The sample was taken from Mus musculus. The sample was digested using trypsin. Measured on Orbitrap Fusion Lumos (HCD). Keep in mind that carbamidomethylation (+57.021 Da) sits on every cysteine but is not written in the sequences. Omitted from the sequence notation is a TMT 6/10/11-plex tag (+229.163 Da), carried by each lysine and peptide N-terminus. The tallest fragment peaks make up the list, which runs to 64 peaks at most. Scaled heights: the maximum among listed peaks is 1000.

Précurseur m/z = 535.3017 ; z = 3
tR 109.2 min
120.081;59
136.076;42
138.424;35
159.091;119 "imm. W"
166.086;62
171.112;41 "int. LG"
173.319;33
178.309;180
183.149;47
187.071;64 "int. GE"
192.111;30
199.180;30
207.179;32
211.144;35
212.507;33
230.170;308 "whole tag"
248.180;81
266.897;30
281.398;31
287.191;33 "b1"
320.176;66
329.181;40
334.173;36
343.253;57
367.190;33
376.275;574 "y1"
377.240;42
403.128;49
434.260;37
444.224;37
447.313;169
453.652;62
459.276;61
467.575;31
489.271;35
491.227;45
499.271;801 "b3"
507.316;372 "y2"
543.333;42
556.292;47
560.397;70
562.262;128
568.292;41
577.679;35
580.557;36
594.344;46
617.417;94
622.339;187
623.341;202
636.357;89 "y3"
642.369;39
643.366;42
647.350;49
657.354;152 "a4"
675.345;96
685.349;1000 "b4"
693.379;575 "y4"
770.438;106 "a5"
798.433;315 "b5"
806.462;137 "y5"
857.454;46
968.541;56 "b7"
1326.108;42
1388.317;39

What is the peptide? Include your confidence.
GPDWILGEMK, probability 0.99

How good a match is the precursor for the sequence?
Calculation gives m/z 535.3021, hence an error of -0.8 ppm.

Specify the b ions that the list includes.
b1, b3, b4, b5 and b7.

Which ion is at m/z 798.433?
The signal at m/z 798.433 corresponds to b5, namely the first 5 residues (GPDWI), charge 1+.

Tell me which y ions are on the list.
y1, y2, y3, y4 and y5.